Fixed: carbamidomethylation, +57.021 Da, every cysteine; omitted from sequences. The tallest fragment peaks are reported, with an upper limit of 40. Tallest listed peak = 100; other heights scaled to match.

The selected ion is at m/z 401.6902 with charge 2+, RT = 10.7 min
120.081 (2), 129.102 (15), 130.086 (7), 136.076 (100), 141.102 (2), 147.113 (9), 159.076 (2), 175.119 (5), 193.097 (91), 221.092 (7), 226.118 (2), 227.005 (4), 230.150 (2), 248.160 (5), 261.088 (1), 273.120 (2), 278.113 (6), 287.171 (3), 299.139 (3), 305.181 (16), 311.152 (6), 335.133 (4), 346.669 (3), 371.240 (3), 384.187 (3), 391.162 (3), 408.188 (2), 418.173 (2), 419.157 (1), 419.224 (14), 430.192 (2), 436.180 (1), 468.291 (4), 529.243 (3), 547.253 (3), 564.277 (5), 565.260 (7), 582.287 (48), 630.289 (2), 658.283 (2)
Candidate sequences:
1. GYYNGTK: firm
PTMs: none; Monoisotopic mass: 801.3657 Da; Protein match: Peptidyl-prolyl cis-trans isomerase-like 1 (PPIL1, Q9Y3C6); Organism: Homo sapiens; Observed mass: 801.366 Da; Order not shown by the fragments: G1-Y2
Fragment ions: y1-18 (129.102), y1-17 (130.086), imm. Y (136.076), y1 (147.113), int GT (159.076), a2 (193.097), b2 (221.092), y2-18 (230.150), y2 (248.160), int NGT (273.120), int YN (278.113), y3-18 (287.171), y3 (305.181), int YNG (335.133), y4 (419.224), int YNGT (436.180), y5-18 (564.277), y5-17 (565.260), y5 (582.287)

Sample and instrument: The sample is from Homo sapiens. Sample conditions: treatment: bait: KAT6A-P300 fusion. The protease here was trypsin. Tandem mass spectra were obtained on Orbitrap Exploris 480 by means of HCD fragmentation.